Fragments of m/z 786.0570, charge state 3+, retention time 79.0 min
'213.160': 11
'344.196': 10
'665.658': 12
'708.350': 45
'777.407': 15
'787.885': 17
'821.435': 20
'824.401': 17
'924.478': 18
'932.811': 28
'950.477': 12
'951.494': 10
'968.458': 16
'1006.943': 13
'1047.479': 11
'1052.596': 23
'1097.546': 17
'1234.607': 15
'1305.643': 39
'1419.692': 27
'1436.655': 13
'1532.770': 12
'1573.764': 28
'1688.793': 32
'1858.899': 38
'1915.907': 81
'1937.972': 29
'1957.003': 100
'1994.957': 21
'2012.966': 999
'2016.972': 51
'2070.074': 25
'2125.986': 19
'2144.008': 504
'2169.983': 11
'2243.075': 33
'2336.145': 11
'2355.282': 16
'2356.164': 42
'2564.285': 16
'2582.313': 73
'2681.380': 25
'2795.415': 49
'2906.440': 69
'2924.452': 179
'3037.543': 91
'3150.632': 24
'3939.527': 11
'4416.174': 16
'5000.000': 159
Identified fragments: 213.16 (b2), 708.35 (y6), 821.44 (y7), 950.48 (y8), 1097.55 (y9), 1234.61 (y10), 1573.76 (y13), 1688.79 (y14), 1858.90 (y16), 1915.91 (y17), 1994.96 (y18-H2O), 2012.97 (y18), 2125.99 (y19-H2O), 2144.01 (y19), 2243.08 (y20), 2356.16 (prec)
Putative peptide: LVMPGGIDTHTHFELPFMGTR
Chance of being right: 0.99
PTMs: none; Formula: C106H162N28O29S2; Precursor error: -0.5 ppm; Intensity explained: 61%; Cleavages seen: 12 of 20

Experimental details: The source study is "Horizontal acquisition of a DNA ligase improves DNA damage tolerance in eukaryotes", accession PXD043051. The sample was taken from Adineta vaga. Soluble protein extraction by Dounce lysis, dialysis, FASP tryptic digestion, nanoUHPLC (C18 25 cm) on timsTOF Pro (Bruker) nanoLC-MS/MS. The protein sample was treated with trypsin for digestion. MS used: timsTOF Pro.